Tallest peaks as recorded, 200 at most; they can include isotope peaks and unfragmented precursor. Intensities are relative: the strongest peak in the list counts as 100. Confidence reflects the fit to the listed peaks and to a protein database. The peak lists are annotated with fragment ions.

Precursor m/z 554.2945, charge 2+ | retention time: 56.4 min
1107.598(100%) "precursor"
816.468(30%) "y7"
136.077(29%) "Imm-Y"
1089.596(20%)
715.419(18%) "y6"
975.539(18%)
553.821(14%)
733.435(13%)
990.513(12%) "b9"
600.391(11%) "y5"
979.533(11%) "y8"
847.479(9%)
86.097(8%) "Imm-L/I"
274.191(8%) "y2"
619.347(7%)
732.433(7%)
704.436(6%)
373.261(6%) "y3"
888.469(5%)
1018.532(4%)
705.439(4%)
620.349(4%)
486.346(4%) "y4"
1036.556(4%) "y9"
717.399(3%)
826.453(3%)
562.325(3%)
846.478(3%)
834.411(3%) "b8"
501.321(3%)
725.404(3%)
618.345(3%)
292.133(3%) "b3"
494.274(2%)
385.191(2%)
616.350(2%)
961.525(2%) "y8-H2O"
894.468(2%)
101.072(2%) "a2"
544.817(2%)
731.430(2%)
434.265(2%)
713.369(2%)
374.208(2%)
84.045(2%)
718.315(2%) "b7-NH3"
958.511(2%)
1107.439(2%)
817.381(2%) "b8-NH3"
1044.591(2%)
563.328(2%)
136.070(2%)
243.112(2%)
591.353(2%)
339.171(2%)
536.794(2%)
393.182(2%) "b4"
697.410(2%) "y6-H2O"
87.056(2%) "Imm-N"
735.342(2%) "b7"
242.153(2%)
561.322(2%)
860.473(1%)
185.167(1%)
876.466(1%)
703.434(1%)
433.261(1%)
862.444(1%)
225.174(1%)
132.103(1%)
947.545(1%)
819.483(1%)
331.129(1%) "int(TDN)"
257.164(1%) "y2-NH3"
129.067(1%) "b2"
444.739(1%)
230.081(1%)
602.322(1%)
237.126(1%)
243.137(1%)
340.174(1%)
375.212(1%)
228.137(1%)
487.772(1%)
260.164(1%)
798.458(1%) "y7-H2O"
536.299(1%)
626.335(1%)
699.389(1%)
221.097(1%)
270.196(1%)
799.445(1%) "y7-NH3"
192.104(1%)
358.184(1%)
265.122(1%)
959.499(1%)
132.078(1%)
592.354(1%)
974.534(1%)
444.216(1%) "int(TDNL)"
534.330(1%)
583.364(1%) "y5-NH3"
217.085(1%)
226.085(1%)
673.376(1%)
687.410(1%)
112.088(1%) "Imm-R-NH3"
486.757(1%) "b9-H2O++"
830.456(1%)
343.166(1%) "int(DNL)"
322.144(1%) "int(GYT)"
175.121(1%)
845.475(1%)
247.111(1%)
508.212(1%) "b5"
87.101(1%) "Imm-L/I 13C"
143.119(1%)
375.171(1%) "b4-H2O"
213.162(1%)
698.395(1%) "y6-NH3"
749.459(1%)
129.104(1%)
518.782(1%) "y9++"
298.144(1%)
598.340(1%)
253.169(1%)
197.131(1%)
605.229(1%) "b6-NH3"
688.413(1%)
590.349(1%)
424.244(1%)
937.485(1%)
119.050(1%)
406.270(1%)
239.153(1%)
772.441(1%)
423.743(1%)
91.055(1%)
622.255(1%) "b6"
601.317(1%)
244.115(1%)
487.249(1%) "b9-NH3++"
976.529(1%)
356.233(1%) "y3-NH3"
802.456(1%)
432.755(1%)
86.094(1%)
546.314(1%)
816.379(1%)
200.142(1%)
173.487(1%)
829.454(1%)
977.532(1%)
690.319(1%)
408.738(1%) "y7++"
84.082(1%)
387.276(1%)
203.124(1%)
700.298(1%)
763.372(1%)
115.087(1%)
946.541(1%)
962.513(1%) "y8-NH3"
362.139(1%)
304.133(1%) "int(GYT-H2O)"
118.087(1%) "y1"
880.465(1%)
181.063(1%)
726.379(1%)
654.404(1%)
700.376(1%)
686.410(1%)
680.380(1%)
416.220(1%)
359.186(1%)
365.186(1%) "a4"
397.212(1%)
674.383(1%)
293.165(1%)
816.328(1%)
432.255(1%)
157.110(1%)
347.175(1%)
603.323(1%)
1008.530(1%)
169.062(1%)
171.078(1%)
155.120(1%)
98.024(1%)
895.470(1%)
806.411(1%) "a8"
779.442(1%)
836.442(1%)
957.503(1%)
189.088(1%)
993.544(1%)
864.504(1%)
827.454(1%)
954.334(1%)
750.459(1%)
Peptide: AGYTDNLVRV (almost certain)
Modifications: none
Chemical formula: C48H78N14O16
Precursor error: +2.2 ppm
Matched intensity: 53%
Bonds covered: 9 of 9
From protein: Small ribosomal subunit protein RACK1 (RACK1, P63244)
Taxon: Homo sapiens
Observed mass: 1106.574 Da
Stretches of unproven order: none
Probably co-isolated: RLYQGINQL [z=2] - 132.103 y1; 260.164 y2; 270.196 b2; 374.208 y3; 433.261 b3; 561.322 b4; 618.345 b5; 731.430 b6; 845.475 b7

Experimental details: The biological material was derived from Homo sapiens. Recorded for this sample: run type: fraction series; strain: SK-N-MC expressing HLA-A*02:01; material: cells; health: Ewing sarcoma; treatment: untreated; extract: HLA class I peptides (bb7.2 immunoprecipitation); fraction: 9. Undigested sample; no protease applied. The spectra were recorded on Orbitrap Fusion.